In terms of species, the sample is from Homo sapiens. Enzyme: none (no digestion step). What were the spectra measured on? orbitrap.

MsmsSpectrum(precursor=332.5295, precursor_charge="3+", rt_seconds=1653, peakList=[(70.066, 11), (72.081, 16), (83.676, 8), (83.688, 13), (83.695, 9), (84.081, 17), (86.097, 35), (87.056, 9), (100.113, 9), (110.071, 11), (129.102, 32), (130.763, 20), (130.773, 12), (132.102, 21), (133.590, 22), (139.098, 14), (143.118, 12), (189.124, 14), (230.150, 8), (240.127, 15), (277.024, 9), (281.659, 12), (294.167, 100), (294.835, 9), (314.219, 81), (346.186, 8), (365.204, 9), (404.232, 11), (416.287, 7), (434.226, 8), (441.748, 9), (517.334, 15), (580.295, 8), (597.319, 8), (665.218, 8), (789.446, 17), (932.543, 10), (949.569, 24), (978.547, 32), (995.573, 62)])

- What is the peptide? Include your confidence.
  1) RHANTKVGL - 99%

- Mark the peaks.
  72.081 is V immonium | 84.081 is K-NH3 immonium | 86.097 is L/I immonium | 87.056 is N immonium | 110.071 is H immonium | 132.102 is y1 | 189.124 is y2 | 240.127 is b4²⁺ | 294.167 is b2 | 346.186 is b6-NH3²⁺ | 365.204 is b3 | 404.232 is b7²⁺ | 416.287 is y4 | 517.334 is y5 | 580.295 is b5 | 789.446 is b7-H2O | 995.573 is prec

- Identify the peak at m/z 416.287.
  The peak at m/z 416.287 comes from y4, that is, the last 4 residues (KVGL), charge 1+.

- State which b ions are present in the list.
  b2, b3, b4, b5 and b7.

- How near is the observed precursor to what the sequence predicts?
  The calculated m/z equals 332.5297; accordingly, the error equals -0.5 ppm.

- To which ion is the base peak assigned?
  What appears at m/z 294.167 is b2, namely the first 2 residues (RH), charge 1+.